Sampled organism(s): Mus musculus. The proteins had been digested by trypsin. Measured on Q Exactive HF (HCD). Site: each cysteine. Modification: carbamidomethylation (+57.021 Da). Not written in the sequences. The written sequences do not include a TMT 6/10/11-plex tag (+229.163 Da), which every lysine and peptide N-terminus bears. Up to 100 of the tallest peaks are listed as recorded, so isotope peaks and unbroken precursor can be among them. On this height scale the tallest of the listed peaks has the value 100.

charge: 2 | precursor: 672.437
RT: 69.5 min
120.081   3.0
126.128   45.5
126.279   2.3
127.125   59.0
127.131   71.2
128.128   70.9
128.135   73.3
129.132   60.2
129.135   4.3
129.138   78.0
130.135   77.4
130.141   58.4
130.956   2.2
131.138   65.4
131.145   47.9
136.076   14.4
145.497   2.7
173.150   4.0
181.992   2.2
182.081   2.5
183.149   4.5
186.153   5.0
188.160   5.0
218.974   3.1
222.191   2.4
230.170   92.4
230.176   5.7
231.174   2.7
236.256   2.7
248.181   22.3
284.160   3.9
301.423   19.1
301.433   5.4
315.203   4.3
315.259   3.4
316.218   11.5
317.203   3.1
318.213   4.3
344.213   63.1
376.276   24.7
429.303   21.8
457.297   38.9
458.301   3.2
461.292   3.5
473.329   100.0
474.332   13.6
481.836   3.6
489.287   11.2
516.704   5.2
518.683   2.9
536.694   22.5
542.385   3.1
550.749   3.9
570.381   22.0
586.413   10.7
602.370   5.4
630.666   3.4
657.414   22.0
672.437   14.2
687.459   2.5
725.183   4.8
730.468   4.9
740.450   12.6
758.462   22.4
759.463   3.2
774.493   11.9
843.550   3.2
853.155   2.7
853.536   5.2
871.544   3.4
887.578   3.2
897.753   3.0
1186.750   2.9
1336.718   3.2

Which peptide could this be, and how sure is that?
NLLSTLPK
Confidence: high, 99%

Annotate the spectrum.
y2	473.329
whole tag	230.170
reporter	129.138
reporter	130.135
reporter	128.135
reporter	127.131
reporter	128.128
reporter	131.138
b1	344.213
reporter	129.132
reporter	127.125
reporter	130.141
reporter	131.145
reporter	126.128
b2	457.297
y1	376.276
b5	758.462
b4	657.414
b3	570.381
a2	429.303
p++	672.437
y2 isotope	474.332
b5-H2O	740.450
y5	774.493
a1	316.218
y3	586.413
b6-H2O	853.536
a5	730.468
reporter	129.135
b6	871.544
a6	843.550
b2 isotope	458.301
y6	887.578
b5 isotope	759.463
a3	542.385
whole tag isotope	231.174
y4	687.459

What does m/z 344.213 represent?
m/z 344.213 is b1: the first residue (N), charge 1+.